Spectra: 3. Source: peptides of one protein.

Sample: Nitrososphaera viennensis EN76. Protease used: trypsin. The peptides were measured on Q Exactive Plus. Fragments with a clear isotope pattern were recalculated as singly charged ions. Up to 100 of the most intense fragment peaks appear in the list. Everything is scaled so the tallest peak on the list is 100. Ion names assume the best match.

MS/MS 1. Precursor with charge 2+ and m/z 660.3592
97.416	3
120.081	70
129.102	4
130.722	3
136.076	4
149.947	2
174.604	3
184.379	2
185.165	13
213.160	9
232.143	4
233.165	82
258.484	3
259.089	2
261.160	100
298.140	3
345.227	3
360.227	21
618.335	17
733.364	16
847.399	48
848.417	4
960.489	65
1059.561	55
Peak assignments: y2 = 232.143; y3 = 345.227; y5 = 618.335; y6 = 733.364; y7 = 847.399; y8 = 960.489; y9 = 1059.561; b2 = 261.160; b3 = 360.227; a2 = 233.165; int LV-CO = 185.165; int LV = 213.160; imm F = 120.081
Suggested sequence: FLVINDSWLGR - 0.99

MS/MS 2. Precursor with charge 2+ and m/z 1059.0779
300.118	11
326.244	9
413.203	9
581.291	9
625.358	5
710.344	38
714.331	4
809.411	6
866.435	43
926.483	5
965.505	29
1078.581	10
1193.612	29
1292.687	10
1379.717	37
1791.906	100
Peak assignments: y6 = 710.344; y7 = 809.411; y8 = 866.435; y9 = 965.505; y10 = 1078.581; y11 = 1193.612; y12 = 1292.687; y13 = 1379.717; y17 = 1791.906; b3 = 326.244; b6 = 625.358; int PSD = 300.118; int LPSD = 413.203
Suggested sequence: IVLPSDLSVDLVGVSDSVFR - 0.99

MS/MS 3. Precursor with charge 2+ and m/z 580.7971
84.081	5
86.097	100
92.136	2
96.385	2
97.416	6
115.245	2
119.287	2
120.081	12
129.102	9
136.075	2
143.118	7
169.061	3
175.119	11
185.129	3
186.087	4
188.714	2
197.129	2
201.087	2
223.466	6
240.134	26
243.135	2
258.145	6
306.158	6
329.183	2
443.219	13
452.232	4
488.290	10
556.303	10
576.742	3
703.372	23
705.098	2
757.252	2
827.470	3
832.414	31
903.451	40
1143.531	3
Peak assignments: y1 = 175.119; y2 = 306.158; y3 = 443.219; y4 = 556.303; y5 = 703.372; y6 = 832.414; y7 = 903.451; y7 2+ = 452.232; b3 = 258.145; b4 = 329.183; b3-H2O = 240.134; int LA = 185.129; int AE = 201.087; imm L/I = 86.097; imm F = 120.081
Suggested sequence: GSLAEFLHMR - 0.99

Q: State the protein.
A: Putative glycogen debranching enzyme (NVIE_006100, A0A060HGW7).

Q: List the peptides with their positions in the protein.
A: FLVINDSWLGR (96-106), IVLPSDLSVDLVGVSDSVFR (140-159), GSLAEFLHMR (383-392).

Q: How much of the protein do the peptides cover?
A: Coverage: 41 of 873 residues, 5%.